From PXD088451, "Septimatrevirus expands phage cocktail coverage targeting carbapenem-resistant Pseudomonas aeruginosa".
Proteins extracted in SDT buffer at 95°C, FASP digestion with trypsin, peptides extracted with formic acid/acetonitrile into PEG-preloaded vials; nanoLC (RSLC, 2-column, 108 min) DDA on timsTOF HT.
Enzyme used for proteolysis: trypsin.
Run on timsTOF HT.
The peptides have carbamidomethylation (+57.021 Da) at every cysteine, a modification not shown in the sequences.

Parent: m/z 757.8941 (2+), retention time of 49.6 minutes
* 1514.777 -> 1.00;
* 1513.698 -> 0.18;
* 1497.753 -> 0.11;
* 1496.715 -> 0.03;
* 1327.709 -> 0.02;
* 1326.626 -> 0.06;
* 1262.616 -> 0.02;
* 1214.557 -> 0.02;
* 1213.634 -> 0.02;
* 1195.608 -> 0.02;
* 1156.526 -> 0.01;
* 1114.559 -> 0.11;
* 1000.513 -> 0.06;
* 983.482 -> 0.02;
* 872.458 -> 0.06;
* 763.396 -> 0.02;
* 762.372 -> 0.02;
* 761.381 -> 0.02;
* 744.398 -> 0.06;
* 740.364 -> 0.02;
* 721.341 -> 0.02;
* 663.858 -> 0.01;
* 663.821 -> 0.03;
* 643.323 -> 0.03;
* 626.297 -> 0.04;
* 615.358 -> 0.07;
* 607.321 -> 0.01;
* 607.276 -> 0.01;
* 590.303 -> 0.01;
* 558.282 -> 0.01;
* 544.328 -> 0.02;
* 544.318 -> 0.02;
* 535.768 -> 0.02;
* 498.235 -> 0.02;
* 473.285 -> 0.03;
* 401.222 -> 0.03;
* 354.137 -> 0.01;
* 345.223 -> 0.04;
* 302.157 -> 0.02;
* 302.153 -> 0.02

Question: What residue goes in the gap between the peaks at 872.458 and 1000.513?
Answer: The gap equals 128.055 and corresponds to glutamine (Q), which has a residue mass of 128.059.

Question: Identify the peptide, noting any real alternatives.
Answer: MGLVNQQEAAQAVR 99%

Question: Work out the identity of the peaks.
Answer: 1514.78 [precursor] | 1114.56 [y(10)] | 615.36 [y(6)] | 744.40 [y(7)] | 872.46 [y(8)] | 1000.51 [y(9)] | 626.30 [b(6)-NH3] | 345.22 [y(3)] | 643.32 [b(6)] | 401.22 [b(4)] | 473.29 [y(4)] | 1213.63 [y(11)] | 302.15 [b(3)] | 544.32 [y(5)] | 983.48 [y(9)-NH3] | 498.24 [b(5)-NH3] | 1195.61 [y(11)-H2O] | 607.32 [y(11)^2] | 663.86 [y(12)^2]

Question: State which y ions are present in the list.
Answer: y3, y4, y5, y6, y7, y8, y9, y10, y11 and y12.

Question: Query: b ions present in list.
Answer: b3, b4 and b6.